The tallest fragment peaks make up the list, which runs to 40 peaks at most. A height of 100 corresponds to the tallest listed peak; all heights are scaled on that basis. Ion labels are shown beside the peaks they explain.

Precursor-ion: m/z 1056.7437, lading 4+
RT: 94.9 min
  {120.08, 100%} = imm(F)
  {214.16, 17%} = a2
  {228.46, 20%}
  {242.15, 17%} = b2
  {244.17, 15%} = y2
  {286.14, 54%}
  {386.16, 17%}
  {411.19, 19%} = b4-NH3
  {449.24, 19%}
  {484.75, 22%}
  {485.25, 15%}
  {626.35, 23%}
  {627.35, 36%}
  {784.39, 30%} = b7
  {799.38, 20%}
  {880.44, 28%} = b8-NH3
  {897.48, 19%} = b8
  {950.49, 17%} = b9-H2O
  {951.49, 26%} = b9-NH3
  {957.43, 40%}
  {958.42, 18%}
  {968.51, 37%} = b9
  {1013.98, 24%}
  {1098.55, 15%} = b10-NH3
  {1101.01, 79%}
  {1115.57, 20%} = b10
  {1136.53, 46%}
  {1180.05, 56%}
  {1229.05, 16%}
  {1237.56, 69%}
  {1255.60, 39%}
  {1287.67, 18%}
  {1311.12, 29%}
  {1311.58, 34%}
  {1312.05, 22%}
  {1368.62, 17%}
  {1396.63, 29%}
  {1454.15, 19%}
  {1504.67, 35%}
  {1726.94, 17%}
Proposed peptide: QLADLENLAFVTDGNFDSASSLNSDNLDAGNRQACPLCPK
Estimated probability: 0.60
Measured neutral mass: 4222.946 Da

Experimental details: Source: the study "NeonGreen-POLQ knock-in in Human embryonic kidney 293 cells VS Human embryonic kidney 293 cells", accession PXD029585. The sample originates from Homo sapiens. Sample details: strain: HEK-293T; material: nuclear extract; extract: mNeonGreen-Trap immunoprecipitation. Proteins were subjected to digestion with trypsin. Instrument = Orbitrap Exploris 480; fragmentation = HCD.